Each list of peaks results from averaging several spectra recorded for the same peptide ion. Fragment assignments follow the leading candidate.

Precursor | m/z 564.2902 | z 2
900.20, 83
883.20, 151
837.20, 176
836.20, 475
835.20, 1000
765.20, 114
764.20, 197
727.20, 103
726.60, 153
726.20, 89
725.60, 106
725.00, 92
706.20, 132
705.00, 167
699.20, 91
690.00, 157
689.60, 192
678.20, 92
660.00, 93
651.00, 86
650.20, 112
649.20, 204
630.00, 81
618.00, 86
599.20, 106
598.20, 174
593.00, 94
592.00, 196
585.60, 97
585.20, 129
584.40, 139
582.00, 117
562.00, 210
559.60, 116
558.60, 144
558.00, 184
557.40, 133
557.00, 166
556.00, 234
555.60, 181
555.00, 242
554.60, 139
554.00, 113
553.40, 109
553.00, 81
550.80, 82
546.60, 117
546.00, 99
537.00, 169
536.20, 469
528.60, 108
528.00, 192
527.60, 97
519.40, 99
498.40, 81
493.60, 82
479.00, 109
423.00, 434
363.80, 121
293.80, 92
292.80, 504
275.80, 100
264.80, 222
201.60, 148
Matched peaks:
m/z 423.00: y3 +FTR
m/z 536.20: y4 +L
m/z 649.20: y5 +L
m/z 764.20: y6 +D
m/z 835.20: y7 +A
m/z 292.80: b2 +YE
m/z 363.80: b3 +A
m/z 479.00: b4 +D
m/z 592.00: b5 +L
m/z 264.80: a2
m/z 555.00: prec-H2O 2+
m/z 593.00: b5 iso1
m/z 650.20: y5 iso1
m/z 765.20: y6 iso1
m/z 836.20: y7 iso1
Leading candidate: YEADLLFTR
P(correct): 0.99
Modified residues: none; Molecular formula: C52H78N12O16; Calculated monoisotopic mass: 1126.5659 Da; Explained intensity: 42%; Backbone bonds with an ion: 5 of 8

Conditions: Species: Danio rerio. Fragment ions were generated by CID. Fragment tolerance: 0.5 m/z.